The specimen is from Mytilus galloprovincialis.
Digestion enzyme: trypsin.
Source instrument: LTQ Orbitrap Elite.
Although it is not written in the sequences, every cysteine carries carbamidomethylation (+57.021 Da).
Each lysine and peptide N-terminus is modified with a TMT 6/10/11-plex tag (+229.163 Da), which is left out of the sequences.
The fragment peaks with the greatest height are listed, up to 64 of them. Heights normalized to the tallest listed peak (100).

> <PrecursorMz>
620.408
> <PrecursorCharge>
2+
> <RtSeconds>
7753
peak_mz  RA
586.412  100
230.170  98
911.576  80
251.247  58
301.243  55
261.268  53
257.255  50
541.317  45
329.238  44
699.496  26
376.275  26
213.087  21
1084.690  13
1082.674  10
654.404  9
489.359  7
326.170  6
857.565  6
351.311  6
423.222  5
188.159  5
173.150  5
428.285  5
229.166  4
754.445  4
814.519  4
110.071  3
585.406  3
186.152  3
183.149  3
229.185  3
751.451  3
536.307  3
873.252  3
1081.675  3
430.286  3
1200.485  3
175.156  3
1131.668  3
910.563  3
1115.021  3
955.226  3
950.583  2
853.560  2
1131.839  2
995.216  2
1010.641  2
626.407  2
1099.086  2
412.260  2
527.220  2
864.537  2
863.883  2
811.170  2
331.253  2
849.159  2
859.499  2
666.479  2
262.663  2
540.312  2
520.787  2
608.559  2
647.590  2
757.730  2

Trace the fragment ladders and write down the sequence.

Charge 2+ and m/z 620.408 put the neutral mass of the precursor at 1238.801 Da.

For the y series, read from the C-terminus and start from water plus a proton (19.018):
y1 376.275: +357.257 = K(+229.16)
y2 489.359: +113.084 = L/I
y3 586.412: +97.053 = P
y4 699.496: +113.084 = L/I
y5 814.519: +115.023 = D
y6 911.576: +97.057 = P
MH+ minus the last y ion: 328.23 = V with the terminal +229.16

b ladder, starting at 1.007 for a proton, read from the N-terminus:
b1 329.238: +328.231 = V with the terminal +229.16
b3 541.317: +212.079 = maybe D + P; order not shown
b4 654.404: +113.087 = L/I
b5 751.451: +97.047 = P
b6 864.537: +113.086 = L/I
End of the b ladder to MH+ - H2O: 357.26 = K(+229.16)

Answer: the peptide is VPDIPIK, with calculated mass 1238.800 Da. Telling L from I takes more than these masses.

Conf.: confident, 98%
Assignments: 213.087 = internal-PD; 230.170 = whole tag; 301.243 = a1; 326.170 = internal-PDI; 329.238 = b1; 376.275 = y1; 423.222 = internal-PDIP; 489.359 = y2; 536.307 = internal-PDIPI; 541.317 = b3; 586.412 = y3; 626.407 = a4; 654.404 = b4; 699.496 = y4; 751.451 = b5; 814.519 = y5; 864.537 = b6; 911.576 = y6